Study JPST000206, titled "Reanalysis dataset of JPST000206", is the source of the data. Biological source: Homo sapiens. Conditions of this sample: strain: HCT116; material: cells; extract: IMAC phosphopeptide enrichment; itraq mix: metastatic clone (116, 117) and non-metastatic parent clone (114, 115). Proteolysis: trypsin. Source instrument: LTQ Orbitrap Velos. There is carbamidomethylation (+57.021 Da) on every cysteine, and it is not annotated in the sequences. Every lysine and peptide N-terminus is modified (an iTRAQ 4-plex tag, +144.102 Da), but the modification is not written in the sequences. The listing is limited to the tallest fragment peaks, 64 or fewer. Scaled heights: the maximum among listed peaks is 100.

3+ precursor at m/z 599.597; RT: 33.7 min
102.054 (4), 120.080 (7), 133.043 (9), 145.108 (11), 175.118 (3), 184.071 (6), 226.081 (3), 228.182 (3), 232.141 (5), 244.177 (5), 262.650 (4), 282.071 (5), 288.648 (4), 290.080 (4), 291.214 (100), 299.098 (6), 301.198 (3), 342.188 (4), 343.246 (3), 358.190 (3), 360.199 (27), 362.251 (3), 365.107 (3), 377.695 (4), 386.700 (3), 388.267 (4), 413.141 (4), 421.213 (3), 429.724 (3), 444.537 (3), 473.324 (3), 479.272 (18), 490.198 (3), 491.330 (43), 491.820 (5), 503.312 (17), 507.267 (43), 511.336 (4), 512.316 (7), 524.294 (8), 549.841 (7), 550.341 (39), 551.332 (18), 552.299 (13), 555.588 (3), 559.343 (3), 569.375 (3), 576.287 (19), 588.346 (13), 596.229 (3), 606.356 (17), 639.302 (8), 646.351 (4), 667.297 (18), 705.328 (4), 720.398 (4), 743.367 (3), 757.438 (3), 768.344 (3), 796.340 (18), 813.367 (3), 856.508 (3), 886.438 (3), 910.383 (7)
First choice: SQFCENS(ph)NDTVK (prob. 0.99)
Modified residues: phosphorylation on S7
Elemental formula: C65[13C]6H114N19[15N]2O29PS
Calculated monoisotopic mass: 1795.7692 Da
Intensity explained: 59%
Backbone bonds with an ion: 10 of 11
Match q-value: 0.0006
Protein: Protein NPAT (NPAT, Q14207)
Protein positions: 548-559
Measured neutral mass: 1795.769 Da
Ion assignments: 102.05 immonium E, 120.08 immonium F, 133.04 immonium C(cam), 145.11 cleaved tag, 232.14 b1, 290.08 int. CE, 291.21 y1, 342.19 b2-H2O, 360.20 b2, 473.32 y3-H2O, 479.27 a3, 491.33 y3, 507.27 b3, 588.35 y4-H2O, 606.36 y4, 639.30 a4, 667.30 b4, 720.40 y5, 768.34 a5, 796.34 b5, 910.38 b6